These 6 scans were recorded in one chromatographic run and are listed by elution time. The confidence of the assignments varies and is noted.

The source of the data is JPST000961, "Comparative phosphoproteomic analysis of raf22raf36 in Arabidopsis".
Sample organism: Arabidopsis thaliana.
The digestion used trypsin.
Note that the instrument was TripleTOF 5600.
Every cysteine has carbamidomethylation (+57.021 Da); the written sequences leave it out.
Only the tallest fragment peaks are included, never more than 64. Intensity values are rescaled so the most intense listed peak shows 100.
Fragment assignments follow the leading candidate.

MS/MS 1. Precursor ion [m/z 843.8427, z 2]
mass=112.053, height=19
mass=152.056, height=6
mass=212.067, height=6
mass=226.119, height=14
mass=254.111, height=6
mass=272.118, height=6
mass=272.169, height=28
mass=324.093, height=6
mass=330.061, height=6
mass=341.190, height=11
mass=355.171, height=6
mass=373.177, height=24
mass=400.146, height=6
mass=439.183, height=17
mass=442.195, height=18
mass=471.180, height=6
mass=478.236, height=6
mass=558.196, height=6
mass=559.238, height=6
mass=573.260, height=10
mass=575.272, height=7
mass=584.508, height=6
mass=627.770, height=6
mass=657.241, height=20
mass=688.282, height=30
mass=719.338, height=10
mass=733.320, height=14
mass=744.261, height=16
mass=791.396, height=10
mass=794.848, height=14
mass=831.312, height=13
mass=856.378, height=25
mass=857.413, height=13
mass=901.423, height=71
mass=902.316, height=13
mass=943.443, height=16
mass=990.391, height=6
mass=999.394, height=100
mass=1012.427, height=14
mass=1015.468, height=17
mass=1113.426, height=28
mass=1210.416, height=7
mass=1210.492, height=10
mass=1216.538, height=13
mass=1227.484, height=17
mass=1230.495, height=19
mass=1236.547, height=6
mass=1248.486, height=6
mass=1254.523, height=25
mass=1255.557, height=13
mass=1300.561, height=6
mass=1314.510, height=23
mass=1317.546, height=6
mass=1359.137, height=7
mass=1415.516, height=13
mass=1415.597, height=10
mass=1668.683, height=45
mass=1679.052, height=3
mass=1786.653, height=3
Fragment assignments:
999.394	y9
901.423	y9-98
688.282	b7
272.169	y2
1113.426	y10
856.378	b9
373.177	b4
1314.510	y12
657.241	y5
1230.495	b13-18
442.195	b5-18
1227.484	y11
1015.468	y10-98
744.261	y6
1012.427	b11-18
733.320	y7-98
794.848	parent-98^2
831.312	y7
1216.538	y12-98
1415.516	b14
341.190	y3-98
254.111	b3-18
1317.546	b14-98
First choice: (+42.01)-ASATSNNPASSSMS(+79.97)PR (confidence 0.98)
Modified residues: acetylation on the N-terminus and phosphorylation on S14
Explained intensity: 60%

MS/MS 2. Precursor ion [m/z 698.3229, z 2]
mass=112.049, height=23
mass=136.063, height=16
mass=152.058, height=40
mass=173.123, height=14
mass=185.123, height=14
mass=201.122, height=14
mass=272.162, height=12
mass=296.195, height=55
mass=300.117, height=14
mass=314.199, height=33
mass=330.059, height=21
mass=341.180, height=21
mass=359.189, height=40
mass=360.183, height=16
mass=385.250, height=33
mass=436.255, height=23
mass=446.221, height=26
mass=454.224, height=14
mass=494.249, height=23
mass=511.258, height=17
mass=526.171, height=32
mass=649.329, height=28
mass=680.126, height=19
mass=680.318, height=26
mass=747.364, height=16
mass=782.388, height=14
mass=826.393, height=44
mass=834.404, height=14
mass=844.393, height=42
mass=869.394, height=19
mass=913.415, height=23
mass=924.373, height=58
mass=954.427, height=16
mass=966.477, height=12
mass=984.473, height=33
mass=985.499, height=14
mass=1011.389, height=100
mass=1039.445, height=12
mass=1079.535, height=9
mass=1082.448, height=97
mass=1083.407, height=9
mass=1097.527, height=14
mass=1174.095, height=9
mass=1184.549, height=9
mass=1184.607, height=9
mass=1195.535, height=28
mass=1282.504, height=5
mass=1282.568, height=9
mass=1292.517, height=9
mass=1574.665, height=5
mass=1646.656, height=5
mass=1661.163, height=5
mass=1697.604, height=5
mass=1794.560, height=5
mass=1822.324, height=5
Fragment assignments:
1011.389	y9
1082.448	y10
924.373	y8
296.195	b3-18
826.393	y8-98
359.189	y3
385.250	b4
984.473	y10-98
649.329	parent-98^2
1195.535	y11
446.221	y4
913.415	y9-98
341.180	y3-18
201.122	b2
1097.527	y11-98
272.162	SLA internal
1282.568	y12
First choice: ISLASPAET(+79.97)SPDK (confidence 0.55); else ISLASPAETS(+79.97)PDK (confidence 0.40)
The peaks do not settle the modification site.

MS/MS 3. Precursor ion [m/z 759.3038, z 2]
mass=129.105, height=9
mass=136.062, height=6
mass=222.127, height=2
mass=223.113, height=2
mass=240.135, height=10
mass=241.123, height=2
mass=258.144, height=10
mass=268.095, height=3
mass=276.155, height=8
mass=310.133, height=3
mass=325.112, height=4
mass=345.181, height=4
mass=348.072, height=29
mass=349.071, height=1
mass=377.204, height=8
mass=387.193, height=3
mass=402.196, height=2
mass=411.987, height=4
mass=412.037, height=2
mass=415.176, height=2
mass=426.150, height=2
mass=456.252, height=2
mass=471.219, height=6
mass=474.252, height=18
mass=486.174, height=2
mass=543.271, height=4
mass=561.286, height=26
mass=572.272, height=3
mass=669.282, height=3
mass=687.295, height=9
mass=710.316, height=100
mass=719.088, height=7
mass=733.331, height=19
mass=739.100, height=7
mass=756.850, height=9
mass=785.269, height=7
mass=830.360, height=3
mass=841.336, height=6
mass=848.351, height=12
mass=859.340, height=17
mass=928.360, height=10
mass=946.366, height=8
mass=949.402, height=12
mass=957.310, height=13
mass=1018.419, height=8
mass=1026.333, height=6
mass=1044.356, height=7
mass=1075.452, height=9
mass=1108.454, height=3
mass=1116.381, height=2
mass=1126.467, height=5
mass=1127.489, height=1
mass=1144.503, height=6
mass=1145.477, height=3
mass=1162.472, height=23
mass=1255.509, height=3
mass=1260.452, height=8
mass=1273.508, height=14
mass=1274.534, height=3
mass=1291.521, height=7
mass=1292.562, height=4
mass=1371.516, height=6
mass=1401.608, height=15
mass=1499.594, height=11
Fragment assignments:
710.316	parent-98^2
561.286	y5
1162.472	y12-98
733.331	y7
474.252	y4
859.340	b9-98
1273.508	b13-98
957.310	b9
848.351	y8
949.402	y9
240.135	b2-18
258.144	b2
687.295	b7-98
1075.452	y11-98
1260.452	y12
276.155	y2
377.204	y3
946.366	b10-98
1018.419	y10-98
1044.356	b10
1291.521	y13-98
785.269	b7
471.219	b5-98
1371.516	b13
1026.333	b10-18
345.181	b3
543.271	y5-18
572.272	b6-98
830.360	y8-18
456.252	y4-18
241.123	b2-17
402.196	b4
First choice: KESGS(+79.97)TDGDSPTEK (confidence 0.98)
Modified residues: phosphorylation on S5
Explained intensity: 69%
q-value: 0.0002

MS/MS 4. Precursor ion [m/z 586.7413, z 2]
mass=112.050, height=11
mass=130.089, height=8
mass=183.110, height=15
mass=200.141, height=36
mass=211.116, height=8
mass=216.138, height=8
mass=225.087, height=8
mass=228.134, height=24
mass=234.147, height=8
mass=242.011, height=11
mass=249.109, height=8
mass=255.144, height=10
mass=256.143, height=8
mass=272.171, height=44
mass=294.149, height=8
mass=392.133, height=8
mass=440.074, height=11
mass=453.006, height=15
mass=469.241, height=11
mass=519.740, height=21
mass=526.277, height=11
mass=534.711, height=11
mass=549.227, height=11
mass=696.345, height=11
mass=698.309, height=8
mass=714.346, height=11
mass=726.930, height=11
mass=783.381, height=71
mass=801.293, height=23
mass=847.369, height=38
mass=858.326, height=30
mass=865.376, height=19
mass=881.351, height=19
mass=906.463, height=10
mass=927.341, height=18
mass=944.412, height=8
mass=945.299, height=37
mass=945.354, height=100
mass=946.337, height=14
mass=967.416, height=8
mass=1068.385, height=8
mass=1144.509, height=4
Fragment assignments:
945.354	y8
272.171	y2
847.369	y8-98
200.141	a2
858.326	y7
228.134	b2
801.293	y6
881.351	y8-64
927.341	y8-18
549.227	y4-18
255.144	y2-17
First choice: NISGSM(+15.99)QS(+79.97)PR (confidence 0.85); else something unlisted (confidence 0.15)
Modified residues: oxidation on M6 and phosphorylation on S8
Explained intensity: 46%

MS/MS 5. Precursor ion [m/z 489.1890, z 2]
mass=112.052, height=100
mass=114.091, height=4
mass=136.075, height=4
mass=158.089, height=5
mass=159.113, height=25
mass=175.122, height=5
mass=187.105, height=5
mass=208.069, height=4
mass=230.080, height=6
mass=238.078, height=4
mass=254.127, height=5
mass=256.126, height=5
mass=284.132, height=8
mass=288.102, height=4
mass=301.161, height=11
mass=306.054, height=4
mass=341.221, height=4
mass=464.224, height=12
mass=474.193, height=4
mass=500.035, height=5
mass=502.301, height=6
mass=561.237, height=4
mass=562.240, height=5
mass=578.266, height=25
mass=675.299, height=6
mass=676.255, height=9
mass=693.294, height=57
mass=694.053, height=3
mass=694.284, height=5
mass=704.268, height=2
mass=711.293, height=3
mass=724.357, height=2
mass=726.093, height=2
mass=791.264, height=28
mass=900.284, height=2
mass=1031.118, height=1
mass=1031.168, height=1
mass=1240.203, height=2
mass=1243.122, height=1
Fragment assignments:
693.294	y6-98
791.264	y6
578.266	y5-98
159.113	a2
464.224	y4-98
301.161	y3-98
676.255	y5
187.105	b2
175.122	y1
136.075	immonium Y
561.237	b5-18
First choice: SVDNYGS(+79.97)R (confidence 0.90)
Modified residues: phosphorylation on S7
Explained intensity: 47%

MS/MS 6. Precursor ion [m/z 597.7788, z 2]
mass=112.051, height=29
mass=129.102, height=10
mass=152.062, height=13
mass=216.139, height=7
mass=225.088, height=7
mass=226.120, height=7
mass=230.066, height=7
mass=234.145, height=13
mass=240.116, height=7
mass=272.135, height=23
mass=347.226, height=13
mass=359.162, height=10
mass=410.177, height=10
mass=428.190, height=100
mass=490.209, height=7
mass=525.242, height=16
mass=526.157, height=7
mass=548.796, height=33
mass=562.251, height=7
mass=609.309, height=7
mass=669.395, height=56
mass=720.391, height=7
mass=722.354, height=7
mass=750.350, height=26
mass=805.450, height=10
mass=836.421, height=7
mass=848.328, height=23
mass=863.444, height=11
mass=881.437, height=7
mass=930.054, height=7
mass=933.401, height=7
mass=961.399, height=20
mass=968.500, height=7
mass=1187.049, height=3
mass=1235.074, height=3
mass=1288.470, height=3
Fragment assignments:
428.190	b4-98
669.395	y6
548.796	parent-98^2
750.350	b7-98
272.135	b2
848.328	b7
961.399	b8
525.242	b5-98
234.145	y2
347.226	y3
863.444	b8-98
129.102	y1-18
359.162	b3
410.177	y7-17^2
526.157	b4
First choice: RDSS(+79.97)PPQISK (confidence 0.95)
Modified residues: phosphorylation on S4
Explained intensity: 70%
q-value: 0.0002